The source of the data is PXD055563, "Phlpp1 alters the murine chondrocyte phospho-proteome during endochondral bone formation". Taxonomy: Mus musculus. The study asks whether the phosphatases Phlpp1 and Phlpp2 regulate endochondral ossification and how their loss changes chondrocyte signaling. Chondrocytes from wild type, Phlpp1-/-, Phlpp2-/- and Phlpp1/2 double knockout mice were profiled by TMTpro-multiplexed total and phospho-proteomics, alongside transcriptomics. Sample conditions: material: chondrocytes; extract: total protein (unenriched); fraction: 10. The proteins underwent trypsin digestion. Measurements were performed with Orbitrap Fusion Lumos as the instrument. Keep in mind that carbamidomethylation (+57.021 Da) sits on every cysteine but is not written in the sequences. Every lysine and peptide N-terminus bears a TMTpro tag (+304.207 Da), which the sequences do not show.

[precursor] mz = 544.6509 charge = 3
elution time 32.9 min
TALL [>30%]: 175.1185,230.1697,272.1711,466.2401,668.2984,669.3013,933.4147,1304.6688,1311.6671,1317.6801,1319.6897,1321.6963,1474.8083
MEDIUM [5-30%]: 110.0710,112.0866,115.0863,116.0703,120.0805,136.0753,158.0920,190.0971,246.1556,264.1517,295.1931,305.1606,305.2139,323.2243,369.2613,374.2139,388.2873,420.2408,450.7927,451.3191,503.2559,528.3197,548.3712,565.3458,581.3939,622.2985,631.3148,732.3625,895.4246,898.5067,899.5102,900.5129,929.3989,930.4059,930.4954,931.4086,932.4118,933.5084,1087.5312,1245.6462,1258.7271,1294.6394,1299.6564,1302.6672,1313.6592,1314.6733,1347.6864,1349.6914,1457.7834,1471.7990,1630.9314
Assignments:
- 175.1185: y1
- 246.1556: y2
- 374.2139: y3
- 503.2559: y4
- 631.3148: y5
- 732.3625: y6
- 895.4246: y7
- 369.2613: b1++
- 450.7927: b2++
- 565.3458: b4++
- 1258.7271: b5
- 158.0920: y1-NH3
- 112.0866: R-NH3 immonium
- 136.0753: Y immonium
- 305.2139: whole tag
Assignment: KYTQEQAR
Confidence: 0.99
Calculated monoisotopic mass: 1630.9288 Da
Error: +1.3 ppm
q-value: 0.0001
From protein: SPARC-related modular calcium-binding protein 2 (Smoc2, Q8CD91)
Position in protein: 95-102
Residues the ladder does not order: none